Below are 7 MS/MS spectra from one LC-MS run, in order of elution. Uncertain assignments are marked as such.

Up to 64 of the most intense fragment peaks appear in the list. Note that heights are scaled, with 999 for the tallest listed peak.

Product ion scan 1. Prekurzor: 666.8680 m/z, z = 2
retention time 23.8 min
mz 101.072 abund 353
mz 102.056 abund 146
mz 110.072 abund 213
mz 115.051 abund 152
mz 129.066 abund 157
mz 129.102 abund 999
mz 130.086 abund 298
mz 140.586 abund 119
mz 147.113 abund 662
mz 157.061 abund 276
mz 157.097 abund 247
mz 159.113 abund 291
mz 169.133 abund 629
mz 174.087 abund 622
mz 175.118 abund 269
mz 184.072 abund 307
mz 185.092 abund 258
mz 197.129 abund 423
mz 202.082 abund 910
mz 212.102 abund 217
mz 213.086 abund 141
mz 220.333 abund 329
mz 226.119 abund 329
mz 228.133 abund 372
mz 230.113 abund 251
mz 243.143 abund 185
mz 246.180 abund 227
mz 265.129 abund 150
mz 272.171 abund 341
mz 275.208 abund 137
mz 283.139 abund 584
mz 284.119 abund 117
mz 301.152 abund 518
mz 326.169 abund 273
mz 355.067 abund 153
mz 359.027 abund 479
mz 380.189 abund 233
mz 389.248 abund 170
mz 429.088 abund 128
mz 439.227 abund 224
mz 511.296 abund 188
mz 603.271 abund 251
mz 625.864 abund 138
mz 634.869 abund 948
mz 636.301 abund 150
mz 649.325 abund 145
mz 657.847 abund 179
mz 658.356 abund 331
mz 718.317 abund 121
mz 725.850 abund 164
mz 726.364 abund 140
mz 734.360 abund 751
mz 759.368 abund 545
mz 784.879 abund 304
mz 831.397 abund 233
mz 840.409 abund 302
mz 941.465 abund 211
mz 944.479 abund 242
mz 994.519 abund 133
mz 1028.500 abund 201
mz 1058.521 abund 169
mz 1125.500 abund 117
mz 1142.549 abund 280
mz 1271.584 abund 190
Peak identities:
y1 +K 147.113
y2 +K 275.208
y3 +N 389.248
b6 718.317
b7 +L 831.397
b8 +I 944.479
b9 +N 1058.521
y1-H2O 129.102
y1-NH3 130.086
b2-CH4SO 213.086
b9-CH4SO 994.519
a1 102.056
parent-CH4SO²⁺ 634.869
parent-NH3²⁺ 658.356
Proposed peptide: EM(+15.99)VRADLINKK
Reliability: 0.90
Modified residues: oxidation on M2; Intensity explained: 24%; Order not fixed by the main ion series: E1-D6
Likely also present: NSVQTPVENSTNSQHQVK, 3+, precursor 666.33. Ions: b2 202.082, y2 246.180, y4 511.296, y9 1028.500, y10 1142.549, b12 1271.584

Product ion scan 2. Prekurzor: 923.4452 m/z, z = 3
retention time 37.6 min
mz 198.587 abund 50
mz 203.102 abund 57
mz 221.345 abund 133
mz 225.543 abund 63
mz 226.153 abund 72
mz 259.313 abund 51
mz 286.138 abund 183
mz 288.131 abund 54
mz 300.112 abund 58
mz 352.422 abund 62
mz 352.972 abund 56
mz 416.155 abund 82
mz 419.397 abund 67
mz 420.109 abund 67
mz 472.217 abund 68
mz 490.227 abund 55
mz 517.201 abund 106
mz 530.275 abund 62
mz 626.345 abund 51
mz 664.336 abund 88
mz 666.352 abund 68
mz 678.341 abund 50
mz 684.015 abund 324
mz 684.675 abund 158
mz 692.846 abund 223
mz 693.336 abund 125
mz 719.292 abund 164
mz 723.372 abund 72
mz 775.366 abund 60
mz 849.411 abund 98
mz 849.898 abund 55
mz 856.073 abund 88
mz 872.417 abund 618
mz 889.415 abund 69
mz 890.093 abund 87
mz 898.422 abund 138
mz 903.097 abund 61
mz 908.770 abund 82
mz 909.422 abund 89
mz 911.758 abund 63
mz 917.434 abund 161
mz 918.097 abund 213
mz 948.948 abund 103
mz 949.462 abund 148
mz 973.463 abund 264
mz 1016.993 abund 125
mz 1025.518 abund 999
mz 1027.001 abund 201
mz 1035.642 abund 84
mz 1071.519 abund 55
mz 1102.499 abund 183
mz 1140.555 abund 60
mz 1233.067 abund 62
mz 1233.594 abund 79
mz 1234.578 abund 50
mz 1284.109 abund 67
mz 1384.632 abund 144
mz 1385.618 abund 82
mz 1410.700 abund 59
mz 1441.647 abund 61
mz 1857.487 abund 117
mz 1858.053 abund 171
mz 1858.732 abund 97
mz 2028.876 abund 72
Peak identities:
y5 530.275
y8 +SSA 775.366
y9 +P 872.417
y10 +T 973.463
y11 +E 1102.499
y13²⁺ +PK 664.336
y14²⁺ +G 692.846
y17²⁺ +PSE 849.411
y20²⁺ +PRV 1025.518
y23²⁺ +WND 1233.067
y24³⁺ +T 856.073
b2 +TT 203.102
b4 +TW 490.227
b6 +ND 719.292
b9 +PRV 1071.519
b12 +PSE 1384.632
b13 +G 1441.647
b16²⁺ +PKE 898.422
b17²⁺ +T 948.948
y20-NH3²⁺ 1016.993
b3-H2O 286.138
b4-H2O 472.217
b16-H2O²⁺ 889.415
parent-H2O³⁺ 917.434
int PK 226.153
int TW 288.131
int WND 416.155
int TWND 517.201
int PRVPSE 666.352
Proposed peptide: TTTWNDPRVPSEGPKETPSSANGPSR
Reliability: 0.90
Modified residues: none; Intensity explained: 58%; Order not fixed by the main ion series: N5-D6, P7-V9, P10-E12, P14-K15, S19-A21, N22-R26

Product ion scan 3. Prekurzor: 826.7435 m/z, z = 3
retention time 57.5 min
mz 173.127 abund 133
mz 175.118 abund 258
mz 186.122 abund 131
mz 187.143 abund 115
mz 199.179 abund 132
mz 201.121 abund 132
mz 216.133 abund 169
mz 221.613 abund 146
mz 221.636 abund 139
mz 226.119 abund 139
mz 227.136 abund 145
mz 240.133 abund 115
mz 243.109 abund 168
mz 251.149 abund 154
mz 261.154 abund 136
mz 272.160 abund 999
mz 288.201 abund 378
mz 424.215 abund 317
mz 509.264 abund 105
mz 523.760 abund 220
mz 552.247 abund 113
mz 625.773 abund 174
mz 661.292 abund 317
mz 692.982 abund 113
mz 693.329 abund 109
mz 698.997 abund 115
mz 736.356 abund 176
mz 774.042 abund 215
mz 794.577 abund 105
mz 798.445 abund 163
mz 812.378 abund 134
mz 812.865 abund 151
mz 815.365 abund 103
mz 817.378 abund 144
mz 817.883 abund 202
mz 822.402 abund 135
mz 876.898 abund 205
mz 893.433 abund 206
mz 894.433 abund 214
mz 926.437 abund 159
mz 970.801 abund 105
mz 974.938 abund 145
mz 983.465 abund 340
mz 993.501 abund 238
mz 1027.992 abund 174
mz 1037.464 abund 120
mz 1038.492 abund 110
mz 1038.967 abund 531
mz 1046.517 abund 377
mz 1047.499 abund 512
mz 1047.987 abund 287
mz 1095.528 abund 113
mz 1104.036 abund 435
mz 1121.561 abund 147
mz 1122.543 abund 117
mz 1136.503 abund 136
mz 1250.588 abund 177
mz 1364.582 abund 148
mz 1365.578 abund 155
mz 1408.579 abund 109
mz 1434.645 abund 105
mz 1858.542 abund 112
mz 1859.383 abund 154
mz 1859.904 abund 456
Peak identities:
y3 +GGK 261.154
y4 +Y 424.215
y14²⁺ 812.378
y15²⁺ +E 876.898
y16²⁺ +V 926.437
y17²⁺ +N 983.465
y18²⁺ +Q 1047.499
y19²⁺ +I 1104.036
y19³⁺ 736.356
b3 +SAI 272.160
b18²⁺ 1027.992
y2-H2O 186.122
y17-NH3²⁺ 974.938
y18-H2O²⁺ 1038.492
y18-NH3²⁺ 1038.967
y19-NH3²⁺ 1095.528
Proposed peptide: SAIIQNVEKQEGGWWRGDYGGK
Reliability: 0.90
Modified residues: none; Intensity explained: 36%; Order not fixed by the main ion series: S1-I3, K9-D18, G20-K22

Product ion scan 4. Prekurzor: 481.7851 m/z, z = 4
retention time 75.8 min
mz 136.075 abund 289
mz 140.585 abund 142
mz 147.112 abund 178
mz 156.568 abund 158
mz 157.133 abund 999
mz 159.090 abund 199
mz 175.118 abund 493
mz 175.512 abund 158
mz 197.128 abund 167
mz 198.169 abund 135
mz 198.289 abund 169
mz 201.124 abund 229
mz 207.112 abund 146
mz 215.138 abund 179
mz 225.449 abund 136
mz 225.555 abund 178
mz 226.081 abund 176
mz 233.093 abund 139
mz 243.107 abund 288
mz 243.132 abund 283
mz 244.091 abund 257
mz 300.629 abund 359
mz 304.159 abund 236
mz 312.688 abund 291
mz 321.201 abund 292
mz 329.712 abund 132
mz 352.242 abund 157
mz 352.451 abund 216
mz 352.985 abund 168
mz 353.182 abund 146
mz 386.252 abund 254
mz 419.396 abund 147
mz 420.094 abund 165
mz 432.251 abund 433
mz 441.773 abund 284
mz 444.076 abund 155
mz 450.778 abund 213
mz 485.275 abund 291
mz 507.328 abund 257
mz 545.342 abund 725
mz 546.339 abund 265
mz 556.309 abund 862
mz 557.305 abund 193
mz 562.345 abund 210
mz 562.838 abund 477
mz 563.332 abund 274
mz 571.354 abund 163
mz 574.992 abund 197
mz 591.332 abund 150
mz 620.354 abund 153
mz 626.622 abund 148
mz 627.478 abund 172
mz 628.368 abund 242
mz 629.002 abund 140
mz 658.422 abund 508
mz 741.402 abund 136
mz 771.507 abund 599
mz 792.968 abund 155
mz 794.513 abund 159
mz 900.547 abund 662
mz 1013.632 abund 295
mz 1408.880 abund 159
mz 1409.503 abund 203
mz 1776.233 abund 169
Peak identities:
y1 +R 175.118
y2 +E 304.159
y3 +K 432.251
y4 +L 545.342
y5 +L 658.422
y5²⁺ 329.712
y6 +L 771.507
y6²⁺ 386.252
y7 +E 900.547
y7²⁺ 450.778
y8 +L 1013.632
y8²⁺ 507.328
y9²⁺ +Q 571.354
y10²⁺ +N 628.368
b5 556.309
y5-NH3²⁺ 321.201
y7-H2O²⁺ 441.773
y9-H2O²⁺ 562.345
y9-NH3²⁺ 562.838
a2 157.133
int LE-CO 215.138
int NQ 243.107
int LE 243.132
int DQ 244.091
Proposed peptide: ALKDQINQLELLLKER
Reliability: 0.99
Modified residues: none; Intensity explained: 56%; Order not fixed by the main ion series: A1-Q5

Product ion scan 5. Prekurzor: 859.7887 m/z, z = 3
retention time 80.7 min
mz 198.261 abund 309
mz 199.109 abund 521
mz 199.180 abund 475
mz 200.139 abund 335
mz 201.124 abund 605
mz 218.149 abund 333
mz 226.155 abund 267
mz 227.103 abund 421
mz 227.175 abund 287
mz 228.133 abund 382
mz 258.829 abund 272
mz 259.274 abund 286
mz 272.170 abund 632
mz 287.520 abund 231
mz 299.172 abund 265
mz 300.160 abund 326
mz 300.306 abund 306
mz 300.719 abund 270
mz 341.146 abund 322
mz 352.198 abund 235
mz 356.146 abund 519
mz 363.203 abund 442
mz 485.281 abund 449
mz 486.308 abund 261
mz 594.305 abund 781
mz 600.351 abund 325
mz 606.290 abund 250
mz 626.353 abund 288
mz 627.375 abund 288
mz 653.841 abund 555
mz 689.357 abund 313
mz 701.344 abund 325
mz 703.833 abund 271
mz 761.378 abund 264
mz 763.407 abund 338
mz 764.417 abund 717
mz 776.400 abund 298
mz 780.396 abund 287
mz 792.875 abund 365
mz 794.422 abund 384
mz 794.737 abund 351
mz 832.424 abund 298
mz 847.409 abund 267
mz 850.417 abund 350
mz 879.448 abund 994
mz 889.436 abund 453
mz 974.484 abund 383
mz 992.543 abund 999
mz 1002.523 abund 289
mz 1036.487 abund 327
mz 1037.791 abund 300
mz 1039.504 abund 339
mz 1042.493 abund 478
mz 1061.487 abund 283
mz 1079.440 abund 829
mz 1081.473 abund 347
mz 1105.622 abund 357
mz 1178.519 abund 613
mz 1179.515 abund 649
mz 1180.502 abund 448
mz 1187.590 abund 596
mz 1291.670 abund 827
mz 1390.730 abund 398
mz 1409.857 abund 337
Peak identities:
y7 764.417
y8 +D 879.448
y9 +I 992.543
y10 +L 1105.622
y12 +DA 1291.670
y13 +V 1390.730
b3 +KYA 363.203
b7 761.378
b8 +Q 889.436
b9 +L 1002.523
b11 +NA 1187.590
b11²⁺ 594.305
b13²⁺ +VD 701.344
int LNA 299.172
Proposed peptide: KYAPTEAQLNAVDALIDSMSLAKK
Reliability: 0.90
Modified residues: none; Intensity explained: 29%; Order not fixed by the main ion series: K1-A3, P4-A7, N10-A11, S18-K24

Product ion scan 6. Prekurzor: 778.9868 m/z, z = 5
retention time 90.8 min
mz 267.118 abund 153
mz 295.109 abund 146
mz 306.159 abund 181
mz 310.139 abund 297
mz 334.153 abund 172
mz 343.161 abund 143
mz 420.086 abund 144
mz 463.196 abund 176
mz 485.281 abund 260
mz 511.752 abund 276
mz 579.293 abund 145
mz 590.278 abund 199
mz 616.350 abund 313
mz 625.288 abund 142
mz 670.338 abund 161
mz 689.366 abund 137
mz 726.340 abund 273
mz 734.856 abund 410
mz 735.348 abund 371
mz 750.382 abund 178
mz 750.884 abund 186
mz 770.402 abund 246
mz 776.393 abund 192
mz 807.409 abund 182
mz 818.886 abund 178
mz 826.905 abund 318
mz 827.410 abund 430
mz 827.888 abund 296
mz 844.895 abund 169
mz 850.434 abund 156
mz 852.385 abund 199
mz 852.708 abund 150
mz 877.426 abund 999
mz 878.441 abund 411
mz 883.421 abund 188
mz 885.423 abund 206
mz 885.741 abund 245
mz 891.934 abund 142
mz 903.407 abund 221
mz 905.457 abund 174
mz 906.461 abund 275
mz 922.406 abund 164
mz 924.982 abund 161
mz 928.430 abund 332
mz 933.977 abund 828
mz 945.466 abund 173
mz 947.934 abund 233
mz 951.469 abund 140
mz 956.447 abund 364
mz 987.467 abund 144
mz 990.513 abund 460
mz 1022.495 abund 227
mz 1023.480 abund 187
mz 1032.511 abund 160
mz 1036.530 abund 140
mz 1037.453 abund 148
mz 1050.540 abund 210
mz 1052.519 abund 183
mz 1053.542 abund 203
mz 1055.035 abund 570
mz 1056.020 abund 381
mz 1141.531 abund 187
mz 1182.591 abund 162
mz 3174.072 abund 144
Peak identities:
y13²⁺ 826.905
y14²⁺ +T 877.426
y15²⁺ +L 933.977
y16²⁺ +I 990.513
y17²⁺ +E 1055.035
b13²⁺ 734.856
b14²⁺ +W 827.888
b15²⁺ +Q 891.934
b16²⁺ +E 956.447
b13-NH3²⁺ 726.340
b14-H2O²⁺ 818.886
b15-NH3²⁺ 883.421
b16-NH3²⁺ 947.934
int DPP 310.139
y13²⁺ 13C 827.410
Proposed peptide: QKPNLGKYDDPPDWQEILTYFRGSELQNYFTK
Reliability: 0.60

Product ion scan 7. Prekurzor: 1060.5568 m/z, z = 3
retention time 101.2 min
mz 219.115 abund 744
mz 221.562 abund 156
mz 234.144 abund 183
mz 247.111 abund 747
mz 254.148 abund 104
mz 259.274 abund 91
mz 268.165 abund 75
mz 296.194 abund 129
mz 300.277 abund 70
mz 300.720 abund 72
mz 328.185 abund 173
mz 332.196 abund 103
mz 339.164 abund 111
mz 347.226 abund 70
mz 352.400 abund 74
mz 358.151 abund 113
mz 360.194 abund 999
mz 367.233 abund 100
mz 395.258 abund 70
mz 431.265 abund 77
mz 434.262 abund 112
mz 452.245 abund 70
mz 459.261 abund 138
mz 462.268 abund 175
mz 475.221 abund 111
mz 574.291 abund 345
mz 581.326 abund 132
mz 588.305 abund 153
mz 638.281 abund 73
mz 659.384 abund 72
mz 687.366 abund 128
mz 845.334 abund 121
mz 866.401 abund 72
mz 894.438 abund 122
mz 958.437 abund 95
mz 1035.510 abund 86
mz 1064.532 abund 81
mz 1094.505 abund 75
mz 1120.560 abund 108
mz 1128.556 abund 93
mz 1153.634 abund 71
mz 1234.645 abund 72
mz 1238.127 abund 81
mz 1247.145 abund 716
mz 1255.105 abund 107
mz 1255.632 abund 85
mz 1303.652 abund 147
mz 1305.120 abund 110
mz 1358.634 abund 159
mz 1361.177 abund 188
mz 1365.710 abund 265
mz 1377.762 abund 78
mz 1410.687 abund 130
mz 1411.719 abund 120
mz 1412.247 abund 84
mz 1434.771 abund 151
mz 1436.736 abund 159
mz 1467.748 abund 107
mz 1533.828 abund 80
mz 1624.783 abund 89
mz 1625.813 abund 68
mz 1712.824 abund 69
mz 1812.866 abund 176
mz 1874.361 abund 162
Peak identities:
y2 +SK 234.144
y3 +I 347.226
y4 +S 434.262
y5 +F 581.326
y10 1153.634
y12 +PD 1365.710
y13 +A 1436.736
y15 +GM 1624.783
y17 +TS 1812.866
y21²⁺ 1120.560
y24²⁺ +PGV 1247.145
y26²⁺ +DL 1361.177
b2 +M(+15.99)V 247.111
b3 +L 360.194
b4 +V 459.261
b5 +D 574.291
b6 +L 687.366
b22²⁺ 1128.556
y24-H2O²⁺ 1238.127
b3-CH4SO 296.194
b24-H2O²⁺ 1234.645
a2 219.115
a3 332.196
a4 431.265
int PGV 254.148
int LPG 268.165
int LVD 328.185
int LPGV 367.233
Proposed peptide: M(+15.99)VLVDLPGVINTVTSGMAPDTKETIFSISK
Reliability: 0.90
Modified residues: oxidation on M1; Intensity explained: 63%; Order not fixed by the main ion series: M1-V2, P7-V9, I10-V13, T14-S15, G16-M17, P19-D20, T21-K22, E23-I25, S29-K30

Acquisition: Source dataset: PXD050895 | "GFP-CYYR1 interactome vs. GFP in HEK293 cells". Taxonomy: Homo sapiens. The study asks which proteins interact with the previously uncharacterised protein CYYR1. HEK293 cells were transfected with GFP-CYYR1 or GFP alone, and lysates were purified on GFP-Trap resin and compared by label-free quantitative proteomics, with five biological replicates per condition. Digest: trypsin. Setup: Q Exactive HF-X, HCD.